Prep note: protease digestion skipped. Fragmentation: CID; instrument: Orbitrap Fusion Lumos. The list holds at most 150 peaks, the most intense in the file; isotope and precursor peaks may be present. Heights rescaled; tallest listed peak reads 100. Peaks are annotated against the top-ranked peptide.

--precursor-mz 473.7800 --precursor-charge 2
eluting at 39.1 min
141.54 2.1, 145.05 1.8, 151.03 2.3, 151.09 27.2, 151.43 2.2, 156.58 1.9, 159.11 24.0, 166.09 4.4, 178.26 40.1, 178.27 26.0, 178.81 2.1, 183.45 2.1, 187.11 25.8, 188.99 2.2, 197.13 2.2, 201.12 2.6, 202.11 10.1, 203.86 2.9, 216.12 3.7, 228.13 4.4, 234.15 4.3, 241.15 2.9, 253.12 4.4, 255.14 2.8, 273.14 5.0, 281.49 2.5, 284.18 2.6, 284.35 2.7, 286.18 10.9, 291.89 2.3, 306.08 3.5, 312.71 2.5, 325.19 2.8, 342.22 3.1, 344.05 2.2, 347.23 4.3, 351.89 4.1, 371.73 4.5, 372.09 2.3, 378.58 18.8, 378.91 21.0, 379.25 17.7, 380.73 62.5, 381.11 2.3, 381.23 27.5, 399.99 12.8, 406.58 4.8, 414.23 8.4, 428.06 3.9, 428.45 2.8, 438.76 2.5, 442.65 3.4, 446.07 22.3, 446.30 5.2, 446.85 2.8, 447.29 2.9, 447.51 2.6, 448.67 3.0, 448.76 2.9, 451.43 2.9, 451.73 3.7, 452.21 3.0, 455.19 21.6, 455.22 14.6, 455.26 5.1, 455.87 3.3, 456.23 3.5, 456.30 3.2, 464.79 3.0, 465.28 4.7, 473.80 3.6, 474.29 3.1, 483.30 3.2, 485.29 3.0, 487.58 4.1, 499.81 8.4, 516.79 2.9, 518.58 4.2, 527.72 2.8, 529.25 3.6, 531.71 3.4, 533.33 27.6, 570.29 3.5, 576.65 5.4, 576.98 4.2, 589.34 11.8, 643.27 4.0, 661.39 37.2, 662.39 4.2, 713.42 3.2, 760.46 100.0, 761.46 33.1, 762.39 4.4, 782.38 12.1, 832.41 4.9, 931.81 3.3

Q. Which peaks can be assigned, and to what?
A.
760.46	y7
380.73	y7++
661.39	y6
761.46	y7 isotope
533.33	y5
381.23	y7++ isotope
187.11	b2
159.11	a2
286.18	b3
414.23	b4
446.30	y4
371.73	y7-H2O++
228.13	VQ internal
234.15	y2
347.23	y3
662.39	y6 isotope
713.42	b7
201.12	LS internal

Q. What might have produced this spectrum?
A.
1. SVVQSVLSK (0.99)